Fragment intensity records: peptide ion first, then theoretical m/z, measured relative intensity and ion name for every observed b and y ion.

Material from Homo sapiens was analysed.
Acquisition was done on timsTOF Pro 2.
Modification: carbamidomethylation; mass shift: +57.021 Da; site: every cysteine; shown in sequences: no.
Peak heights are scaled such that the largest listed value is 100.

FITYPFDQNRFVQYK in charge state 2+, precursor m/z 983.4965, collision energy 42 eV
525.27(100) b4
1082.57(86) y8
537.30(85) y4
1441.72(73) y11
438.23(39) y3

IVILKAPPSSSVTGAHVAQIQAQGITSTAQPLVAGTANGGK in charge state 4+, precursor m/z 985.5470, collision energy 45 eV
439.33(100) b4
1328.24(100) b27++
985.52(93) y21++
326.24(91) b3
779.95(82) b16++
1085.12(78) b22++
638.46(69) b6
985.58(59) b20++
929.03(58) b19++
1177.66(45) b24++
1192.73(21) b12

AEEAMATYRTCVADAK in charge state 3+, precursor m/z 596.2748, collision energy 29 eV
858.39(100) y15++
628.31(98) y11++
693.83(92) y12++
542.27(73) y9++
729.35(66) y13++
201.09(62) b2
404.21(62) y4
704.29(60) b7
692.31(58) b12++
401.17(49) b4
793.87(36) y14++
867.36(31) b8
764.36(29) y7
1083.53(28) y9
1255.61(23) y11

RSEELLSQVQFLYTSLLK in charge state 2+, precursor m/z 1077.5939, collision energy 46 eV
615.31(100) b5
460.31(85) y4
1430.76(67) b12
1042.55(55) b9
1170.61(53) b10
984.58(52) y8
815.43(40) b7

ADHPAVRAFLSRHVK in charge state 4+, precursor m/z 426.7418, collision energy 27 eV
642.39(100) y11++
606.87(97) y10++
324.13(58) b3
690.91(58) y12++
246.18(56) y2
729.89(55) b13++
383.24(50) y3
661.36(50) b12++
479.29(46) y8++
626.37(45) y5
739.46(43) y6
957.56(40) y8
759.44(35) y13++
965.50(26) b9
886.53(15) y7

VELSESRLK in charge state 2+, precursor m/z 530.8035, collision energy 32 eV
719.40(100) y6
832.49(80) y7
961.53(45) y8
503.33(17) y4
342.20(11) b3
416.30(9) y3
260.20(7) y2
645.31(6) b6
229.12(6) b2
914.49(5) b8
429.23(5) b4
632.37(5) y5
801.41(3) b7

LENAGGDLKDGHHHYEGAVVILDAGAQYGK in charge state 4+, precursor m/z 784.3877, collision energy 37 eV
1050.50(100) b20++
809.38(86) y8
922.46(65) y9
623.31(61) y6
461.74(47) y9++
951.43(46) b18++
1000.96(44) b19++
518.28(42) y10++
357.18(36) b3
1013.49(36) b10
694.35(34) y7
1107.04(32) b21++
672.82(29) b13++
1256.61(28) b24++
1035.55(27) y10
887.40(24) b16++
1221.10(23) b23++
657.28(22) b7
495.26(21) y4
566.29(21) y5
1134.62(13) y11
367.20(12) y3
1481.69(6) b14

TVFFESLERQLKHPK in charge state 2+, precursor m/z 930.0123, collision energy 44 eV
509.32(100) y4
381.22(79) y3
1615.86(43) b13
1237.62(37) b10
1478.80(23) b12

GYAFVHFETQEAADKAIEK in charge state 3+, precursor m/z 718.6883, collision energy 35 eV
602.31(100) y11++
352.20(71) y6++
931.97(54) y16++
221.09(53) b2
292.13(52) b3
740.37(52) y13++
690.81(44) b12++
590.77(42) b10++
387.72(41) y7++
967.49(40) y17++
551.79(36) y10++
703.40(36) y6
808.90(36) y14++
538.27(33) b5
487.76(32) y9++
883.41(32) b16++
939.95(31) b17++
338.17(30) b6++
1052.48(30) b9
845.47(28) y8
858.43(28) y15++
460.28(28) y4
675.32(28) b6
1004.48(25) b18++
439.20(24) b4
1309.58(23) b11
774.44(23) y7
1203.62(23) y11
1102.57(20) y10
1451.66(20) b13
822.39(19) b7
974.52(15) y9
389.24(11) y3
588.37(8) y5

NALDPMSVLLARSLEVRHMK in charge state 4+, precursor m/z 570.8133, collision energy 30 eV
819.98(100) y14++
934.02(95) y16++
776.46(71) y13++
726.93(57) y12++
400.22(45) y6++
613.84(45) y10++
335.69(39) y5++
571.31(35) y4
670.38(34) y5
885.50(34) y15++
500.27(33) y8++
991.54(33) y17++
299.17(33) b3
415.21(31) y3
642.29(29) b6
670.39(29) y11++
511.25(28) b5
799.42(22) y6
414.20(21) b4
941.48(20) b9
999.54(7) y8

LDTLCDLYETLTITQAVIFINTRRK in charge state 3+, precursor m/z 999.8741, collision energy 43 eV
1198.17(100) y20++
1084.12(90) y18++
718.31(80) b6
723.93(69) y12++
1002.58(62) y17++
467.78(59) y7++
938.06(58) y16++
780.47(56) y13++
1278.19(55) y21++
831.39(51) b7
330.17(47) b3
887.54(43) y15++
831.00(42) y14++
609.38(38) y10++
573.86(31) y9++
1334.73(29) y22++
603.28(29) b5
443.25(23) b4
1224.55(23) b10
994.46(13) b8
1385.25(13) y23++
1337.63(11) b11
1123.50(10) b9
1140.66(9) y19++

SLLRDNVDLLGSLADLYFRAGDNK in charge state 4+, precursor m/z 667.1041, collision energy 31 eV
457.24(100) b8++
735.37(86) y13++
913.47(79) b8
691.86(73) y12++
542.28(67) y9++
635.31(65) y11++
599.80(64) y10++
763.88(63) y14++
820.43(63) y15++
930.00(58) b17++
513.78(52) b9++
642.35(50) b12++
807.41(49) y7
660.34(47) y6
934.48(45) y17++
1198.59(42) y10
470.31(42) b4
798.45(40) b7
1026.56(38) b9
970.47(27) y8
699.38(26) b6
1083.56(23) y9

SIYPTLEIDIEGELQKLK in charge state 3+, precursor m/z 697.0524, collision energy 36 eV
863.49(100) y15++
643.37(88) y11++
388.29(85) y3
758.48(82) y6
945.02(71) y16++
707.89(69) y12++
764.44(65) y13++
814.96(62) y14++
461.24(57) b4
815.50(55) y7
1057.63(54) y9
586.83(53) y10++
1527.86(52) y13
629.43(51) y5
675.37(51) b6
529.32(41) y9++
364.19(40) b3
260.20(38) y2
1172.65(38) y10
516.35(36) y4
944.54(31) y8
1285.74(18) y11

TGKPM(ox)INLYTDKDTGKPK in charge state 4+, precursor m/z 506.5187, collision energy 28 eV
633.34(100) y11++
444.74(99) y8++
747.37(87) b13++
644.34(81) b6
495.27(73) y9++
690.36(72) y12++
961.51(67) y17++
868.95(64) y15++
244.17(60) y2
568.29(59) b10++
531.26(55) b5
645.36(53) y6
989.53(52) y9
384.22(51) b4
871.47(45) b8
429.28(39) y4
530.33(36) y5
888.48(35) y8
576.80(30) y10++
1379.72(30) y12
1152.59(24) y10
773.45(6) y7